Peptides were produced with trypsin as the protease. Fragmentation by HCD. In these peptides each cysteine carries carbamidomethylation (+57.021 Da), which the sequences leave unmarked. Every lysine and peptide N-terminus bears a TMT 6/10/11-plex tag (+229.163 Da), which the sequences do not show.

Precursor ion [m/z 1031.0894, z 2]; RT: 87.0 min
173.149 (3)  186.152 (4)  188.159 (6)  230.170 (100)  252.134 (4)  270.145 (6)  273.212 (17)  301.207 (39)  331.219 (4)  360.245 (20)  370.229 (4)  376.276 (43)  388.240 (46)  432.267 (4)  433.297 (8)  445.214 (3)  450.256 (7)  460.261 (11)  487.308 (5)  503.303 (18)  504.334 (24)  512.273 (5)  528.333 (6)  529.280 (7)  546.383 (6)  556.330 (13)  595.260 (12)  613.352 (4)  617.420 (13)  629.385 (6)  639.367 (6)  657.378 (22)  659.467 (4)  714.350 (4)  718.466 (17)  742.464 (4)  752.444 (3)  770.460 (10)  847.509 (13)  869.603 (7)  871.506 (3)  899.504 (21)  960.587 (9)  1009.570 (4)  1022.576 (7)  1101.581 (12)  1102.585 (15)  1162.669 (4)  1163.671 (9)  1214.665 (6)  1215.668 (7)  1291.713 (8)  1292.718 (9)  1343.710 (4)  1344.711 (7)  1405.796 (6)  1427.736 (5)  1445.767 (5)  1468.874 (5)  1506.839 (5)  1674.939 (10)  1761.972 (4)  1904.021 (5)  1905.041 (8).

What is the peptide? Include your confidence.
ASPATIEMAIETLQK [almost certain]

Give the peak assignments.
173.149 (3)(?)  186.152 (4)(?)  188.159 (6)(?)  230.170 (100)(tag ion)  252.134 (4)(int PAT-H2O)  270.145 (6)(int PAT)  273.212 (17)(a1)  301.207 (39)(b1)  331.219 (4)(?)  360.245 (20)(a2)  370.229 (4)(b2-H2O)  376.276 (43)(y1)  388.240 (46)(b2)  432.267 (4)(?)  433.297 (8)(?)  445.214 (3)(int IEMA)  450.256 (7)(?)  460.261 (11)(?)  487.308 (5)(y2-NH3)  503.303 (18)(?)  504.334 (24)(y2)  512.273 (5)(int PATIE)  528.333 (6)(a4)  529.280 (7)(?)  546.383 (6)(?)  556.330 (13)(b4)  595.260 (12)(?)  613.352 (4)(?)  617.420 (13)(y3)  629.385 (6)(a5)  639.367 (6)(b5-H2O)  657.378 (22)(b5)  659.467 (4)(?)  714.350 (4)(?)  718.466 (17)(y4)  742.464 (4)(a6)  752.444 (3)(b6-H2O)  770.460 (10)(b6)  847.509 (13)(y5)  869.603 (7)(?)  871.506 (3)(a7)  899.504 (21)(b7)  960.587 (9)(y6)  1009.570 (4)(?)  1022.576 (7)(precursor-NH3^2)  1101.581 (12)(b9)  1102.585 (15)(b9 M+1)  1162.669 (4)(y8)  1163.671 (9)(?)  1214.665 (6)(b10)  1215.668 (7)(b10 M+1)  1291.713 (8)(y9)  1292.718 (9)(y9 M+1)  1343.710 (4)(b11)  1344.711 (7)(?)  1405.796 (6)(?)  1427.736 (5)(?)  1445.767 (5)(?)  1468.874 (5)(?)  1506.839 (5)(?)  1674.939 (10)(?)  1761.972 (4)(?)  1904.021 (5)(?)  1905.041 (8)(?).

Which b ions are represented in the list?
b1, b2, b4, b5, b6, b7, b9, b10 and b11.

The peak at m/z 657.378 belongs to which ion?
What appears at m/z 657.378 is b5, namely the first 5 residues (ASPAT), charge 1+.